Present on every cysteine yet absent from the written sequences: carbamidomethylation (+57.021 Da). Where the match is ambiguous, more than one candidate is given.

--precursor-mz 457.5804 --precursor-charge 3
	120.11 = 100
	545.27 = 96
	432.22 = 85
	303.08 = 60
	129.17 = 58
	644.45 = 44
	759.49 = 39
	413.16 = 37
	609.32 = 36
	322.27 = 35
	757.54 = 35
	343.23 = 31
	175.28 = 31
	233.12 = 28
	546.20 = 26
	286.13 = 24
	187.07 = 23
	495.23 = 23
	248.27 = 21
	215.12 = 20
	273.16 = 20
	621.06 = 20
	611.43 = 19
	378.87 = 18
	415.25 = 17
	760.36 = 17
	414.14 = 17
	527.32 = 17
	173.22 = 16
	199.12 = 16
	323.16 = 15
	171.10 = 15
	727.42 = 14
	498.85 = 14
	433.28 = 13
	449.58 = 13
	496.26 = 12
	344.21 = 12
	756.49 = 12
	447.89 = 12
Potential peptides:
1) VTNPTVDVLEQR (0.99)
PTMs: none | Molecular formula: C58H99N17O21 | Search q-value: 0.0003 | Order not fixed by the main ion series: V1-V6
Explained peaks: 545.27 (y4) | 432.22 (y3) | 303.08 (y2) | 644.45 (y5) | 759.49 (y6) | 175.28 (y1) | 546.20 (y4 13C) | 286.13 (y2-17) | 495.23 (b5-18) | 273.16 (y4^2+) | 415.25 (y3-17) | 760.36 (y6 13C) | 527.32 (y4-18) | 173.22 (a2) | 727.42 (b7) | 433.28 (y3 13C)

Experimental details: Sample organism: Methylorubrum extorquens PA1. Conditions of this sample: strain: PA1; material: bacterial cells; setting: in planta (Arabidopsis thaliana phyllosphere). Digestion: trypsin. Mass spectrometer Orbitrap Fusion, fragmentation HCD. Fragments were measured at unit resolution, so match them within 0.5 m/z.